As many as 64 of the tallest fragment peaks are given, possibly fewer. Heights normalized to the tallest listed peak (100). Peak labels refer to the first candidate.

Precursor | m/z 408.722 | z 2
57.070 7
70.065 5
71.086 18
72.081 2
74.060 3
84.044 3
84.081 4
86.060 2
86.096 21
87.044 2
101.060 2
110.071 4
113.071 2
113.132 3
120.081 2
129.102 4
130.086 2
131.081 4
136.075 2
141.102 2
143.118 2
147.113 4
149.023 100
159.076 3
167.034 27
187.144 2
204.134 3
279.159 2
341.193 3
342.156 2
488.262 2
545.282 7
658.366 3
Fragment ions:
* 74.06 = immonium T
* 84.08 = immonium K-NH3
* 86.10 = immonium L/I
* 110.07 = immonium H
* 120.08 = immonium F
* 129.10 = y1-H2O
* 130.09 = y1-NH3
* 131.08 = a2
* 147.11 = y1
* 159.08 = b2
* 341.19 = y2
* 488.26 = y3
* 545.28 = y4
* 658.37 = y5
Best candidate: GTLGFH[Carbamidomethyl]K (prob. 75%)

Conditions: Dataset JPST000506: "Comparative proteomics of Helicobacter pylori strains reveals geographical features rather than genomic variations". Sample conditions: organism: Helicobacter pylori. Cleavage enzyme: trypsin.